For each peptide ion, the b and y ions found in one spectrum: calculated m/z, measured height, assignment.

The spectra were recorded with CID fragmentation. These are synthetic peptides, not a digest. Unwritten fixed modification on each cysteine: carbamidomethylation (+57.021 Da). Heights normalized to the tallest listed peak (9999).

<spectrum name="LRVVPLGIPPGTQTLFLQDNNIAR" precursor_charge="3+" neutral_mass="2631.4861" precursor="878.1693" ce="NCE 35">
<mz>359.240 468.329 473.283 545.786 587.326 600.877 664.906 678.466 702.353 715.430 716.881 735.488 771.972 795.915 830.411 844.442 845.506 848.572 892.968 902.048 943.496 945.624 949.510 966.077 978.021 1023.591 1080.612 1083.089 1090.564 1137.634 1194.176 1200.746 1203.648 1229.694 1304.696 1784.929</mz>
<intensity>100 400 300 200 700 200 100 200 1400 600 200 400 2500 200 1800 200 3100 6498 9999 2500 1500 300 300 1899 100 600 400 200 1899 600 1400 100 400 900 200 100</intensity>
<ann>"y3" "b4" "y4" "y9++" "y5" "b12++" "b13++" "b6" "y6" "b14++" "y12++" "b7" "b15++" "y14++" "y7" "y15++" "b16++" "b8" "y16++" "b17++" "y8" "b9" "y17++" "b18++" "y18++" "b19++" "b20++" "y20++" "y9" "b21++" "b22++" "b12" "y10" "b23++" "y11" "y16"</ann>
</spectrum>

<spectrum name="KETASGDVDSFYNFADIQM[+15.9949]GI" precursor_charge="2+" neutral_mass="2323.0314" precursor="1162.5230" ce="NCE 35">
<mz>336.159 359.193 430.230 464.217 495.722 517.262 574.283 577.301 650.788 689.310 692.328 707.810 763.365 781.344 788.378 816.862 874.376 903.405 910.434 930.918 990.437 994.947 1024.477 1068.465 1096.976 1137.506 1187.540 1300.569 1334.609 1414.612 1421.641 1536.667 1561.681 1632.718 1635.736 1747.745 1750.763 1807.784 1860.829 1894.816 1965.854 1988.887</mz>
<intensity>1100 200 500 3601 100 600 500 1899 200 2300 2600 300 3401 300 3798 100 600 7201 4299 600 3401 1899 6098 5400 2199 9599 4699 9999 2099 6000 3501 2199 6899 9101 1300 5097 200 700 9599 800 500 3200</intensity>
<ann>"y3" "b3" "b4" "y4" "b10++" "b5" "b6" "y5" "b12++" "b7" "y6" "b13++" "y7" "b14++" "b8" "b15++" "b16++" "b9" "y8" "b17++" "b10" "b18++" "y9" "b19++" "b20++" "b11" "y10" "b12" "y11" "b13" "y12" "y13" "b14" "b15" "y14" "b16" "y15" "y16" "b17" "y17" "y18" "b18"</ann>
</spectrum>

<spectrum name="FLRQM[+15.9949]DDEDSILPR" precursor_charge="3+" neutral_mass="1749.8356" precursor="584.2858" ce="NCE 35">
<mz>175.119 261.160 272.172 273.163 293.190 346.681 350.703 385.256 404.195 415.224 417.261 461.708 498.340 526.229 530.251 545.319 603.769 627.259 667.798 683.801 692.355 700.399 740.343 745.849 788.869 802.391 807.382 829.441 922.409 944.468 1051.451 1166.478 1253.510</mz>
<intensity>400 600 3401 400 200 300 100 9999 1000 200 900 3798 4399 5000 200 500 300 5200 300 5097 600 5200 1800 3798 200 500 500 1500 800 400 600 300 300</intensity>
<ann>"y1" "b2" "y2" "b4++" "y5++" "b5++" "y6++" "y3" "b6++" "y7++" "b3" "b7++" "y4" "b8++" "y9++" "b4" "y10++" "b10++" "y11++" "b11++" "b5" "y6" "b12++" "y12++" "b13++" "y13++" "b6" "y7" "b7" "y8" "b8" "b9" "b10"</ann>
</spectrum>

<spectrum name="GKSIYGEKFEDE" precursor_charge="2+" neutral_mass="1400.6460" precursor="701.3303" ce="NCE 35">
<mz>263.087 273.156 368.187 386.240 392.130 398.672 427.182 505.769 508.714 539.198 549.303 570.290 606.325 608.772 627.804 667.293 672.820 735.367 796.336 853.357 863.462 1010.531 1016.421 1129.505 1139.573 1216.537 1254.600</mz>
<intensity>1600 300 400 1000 500 500 300 600 100 700 1300 2099 400 1899 9999 2199 600 1600 700 6498 1800 1100 6601 1800 1899 4499 300</intensity>
<ann>"y2" "b3" "b7++" "b4" "y3" "y6++" "y7++" "b9++" "y8++" "y4" "b5" "b10++" "b6" "y10++" "b11++" "y5" "y11++" "b7" "y6" "y7" "b8" "b9" "y8" "y9" "b10" "y10" "b11"</ann>
</spectrum>

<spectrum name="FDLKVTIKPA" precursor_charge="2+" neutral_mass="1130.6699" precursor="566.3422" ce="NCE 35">
<mz>187.108 263.103 302.179 315.203 352.703 376.187 378.753 428.287 435.295 473.292 492.808 504.282 521.818 529.334 603.350 628.403 704.398 756.498 817.482 869.582 945.577 984.609</mz>
<intensity>4599 700 200 1100 200 600 500 600 9999 400 2199 900 1899 2600 2300 3501 1200 1300 7597 700 5497 800</intensity>
<ann>"y2" "b2" "b5++" "y3" "b6++" "b3" "y7++" "y4" "y8++" "b8++" "y9++" "b4" "b9++" "y5" "b5" "y6" "b6" "y7" "b7" "y8" "b8" "y9"</ann>
</spectrum>

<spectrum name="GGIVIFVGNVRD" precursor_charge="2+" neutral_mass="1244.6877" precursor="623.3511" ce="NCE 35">
<mz>228.134 290.146 327.203 389.214 440.287 460.253 503.257 509.788 556.832 560.279 566.330 587.355 594.840 659.347 686.424 743.445 806.416 857.488 919.500 956.556 1018.568</mz>
<intensity>900 1800 2600 1200 3501 200 3100 500 3501 9999 200 3200 200 4899 6201 2600 8500 800 3701 1800 600</intensity>
<ann>"b3" "y2" "b4" "y3" "b5" "y8++" "y4" "y9++" "b11++" "y5" "y10++" "b6" "y11++" "y6" "b7" "b8" "y7" "b9" "y8" "b10" "y9"</ann>
</spectrum>

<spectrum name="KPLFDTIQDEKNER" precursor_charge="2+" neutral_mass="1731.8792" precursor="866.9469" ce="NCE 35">
<mz>304.162 339.239 418.204 459.717 472.266 486.307 546.299 566.783 594.301 601.334 624.297 658.348 675.342 697.831 702.382 754.373 779.891 790.369 802.899 815.466 918.428 943.525 1031.512 1058.552 1132.559 1187.594 1247.586 1315.689 1394.655 1507.739 1558.775 1604.792</mz>
<intensity>500 300 400 300 200 400 1500 300 100 1100 200 400 2900 500 500 1300 300 1300 9999 900 1200 500 600 1700 2300 900 800 1000 1600 300 600 400</intensity>
<ann>"y2" "b3" "y3" "y7++" "b8++" "b4" "y4" "y9++" "b10++" "b5" "y10++" "b11++" "y5" "y11++" "b6" "y12++" "b13++" "y6" "y13++" "b7" "y7" "b8" "y8" "b9" "y9" "b10" "y10" "b11" "y11" "y12" "b13" "y13"</ann>
</spectrum>

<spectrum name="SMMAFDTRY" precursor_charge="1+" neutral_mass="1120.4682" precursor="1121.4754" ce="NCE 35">
<mz>338.182 350.120 421.157 439.230 554.257 568.226 683.253 701.325 772.362 784.300 903.403 940.402</mz>
<intensity>200 100 300 9999 300 200 200 200 300 200 400 2700</intensity>
<ann>"y2" "b3" "b4" "y3" "y4" "b5" "b6" "y5" "y6" "b7" "y7" "b8"</ann>
</spectrum>

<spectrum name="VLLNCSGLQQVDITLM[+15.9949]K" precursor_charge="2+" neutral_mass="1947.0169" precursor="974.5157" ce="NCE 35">
<mz>294.148 326.244 407.232 440.287 508.280 546.292 600.317 621.364 631.345 687.349 736.391 744.371 754.876 811.897 835.459 857.455 868.440 924.982 963.518 985.514 1091.577 1113.572 1204.661 1212.641 1261.682 1327.667 1348.714 1440.752 1508.745 1541.799 1622.788 1654.883 1735.872 1801.919</mz>
<intensity>900 200 1400 700 8100 100 800 2400 200 500 9999 400 800 3899 4699 1200 6098 600 4499 1200 5698 2500 1700 6498 5600 2900 5898 7900 2900 1500 1500 1100 300 500</intensity>
<ann>"y2" "b3" "y3" "b4" "y4" "y9++" "b5" "y5" "y11++" "b6" "y6" "b7" "y13++" "y14++" "y7" "b8" "y15++" "y16++" "y8" "b9" "y9" "b10" "y10" "b11" "y11" "b12" "y12" "b13" "y13" "b14" "y14" "b15" "y15" "b16"</ann>
</spectrum>

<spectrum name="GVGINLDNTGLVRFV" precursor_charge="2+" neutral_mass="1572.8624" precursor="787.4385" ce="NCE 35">
<mz>265.155 327.203 396.242 421.256 441.246 520.324 554.330 567.319 624.341 633.408 655.365 669.357 680.883 690.430 709.394 728.899 758.928 791.477 884.447 905.520 941.469 1020.547 1054.553 1133.631 1153.621 1247.674 1309.722 1360.758 1417.780</mz>
<intensity>900 900 900 9999 400 4899 1300 200 1300 1700 6098 2400 1000 4299 2800 8398 1800 500 1000 3601 400 7299 1700 3501 4499 7499 1600 200 500</intensity>
<ann>"y2" "b4" "y7++" "y3" "b5" "y4" "b6" "y10++" "y11++" "y5" "b13++" "b7" "y12++" "y6" "y13++" "b14++" "y14++" "y7" "b9" "y8" "b10" "y9" "b11" "y10" "b12" "y11" "b13" "y12" "y13"</ann>
</spectrum>

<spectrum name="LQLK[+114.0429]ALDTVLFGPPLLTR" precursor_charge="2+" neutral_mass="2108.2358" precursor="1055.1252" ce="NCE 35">
<mz>355.234 389.251 597.372 599.388 668.409 678.898 696.440 753.462 755.935 781.493 878.012 896.520 900.530 917.545 934.554 997.568 998.583 1013.614 1096.636 1112.683 1209.720 1213.730 1328.757 1356.789 1413.810 1441.841 1510.863 1512.878 1721.000 1755.016 1834.084 1935.131</mz>
<intensity>200 300 700 300 600 200 5297 9999 300 1000 400 1300 4799 100 1300 1200 900 4099 1999 1000 2400 1999 1999 4299 2700 1200 100 1600 200 200 200 200</intensity>
<ann>"b3" "y3" "b4" "y5" "b5" "b11++" "y6" "y7" "b13++" "b6" "y15++" "b7" "y8" "b16++" "y16++" "b8" "y17++" "y9" "b9" "y10" "b10" "y11" "y12" "b11" "b12" "y13" "b13" "y14" "b15" "y15" "b16" "b17"</ann>
</spectrum>

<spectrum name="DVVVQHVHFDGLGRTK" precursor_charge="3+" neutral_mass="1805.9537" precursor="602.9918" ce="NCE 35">
<mz>215.103 314.171 316.198 389.216 413.239 447.246 457.746 461.283 515.775 541.298 565.309 574.367 588.793 617.304 631.389 633.839 673.846 678.357 697.868 702.357 746.416 747.402 777.425 780.408 796.936 830.931 846.471 893.484 914.484 1030.543</mz>
<intensity>1000 1100 400 100 300 400 600 500 1100 200 2800 400 900 300 1400 2600 200 300 3000 200 600 9301 400 100 9999 100 100 600 200 300</intensity>
<ann>"b2" "b3" "y6++" "b7++" "b4" "y8++" "b8++" "y4" "y9++" "b5" "y10++" "y5" "b10++" "b11++" "y6" "y11++" "b12++" "b6" "y12++" "b13++" "y7" "y13++" "b7" "b14++" "y14++" "b15++" "y15++" "y8" "b8" "y9"</ann>
</spectrum>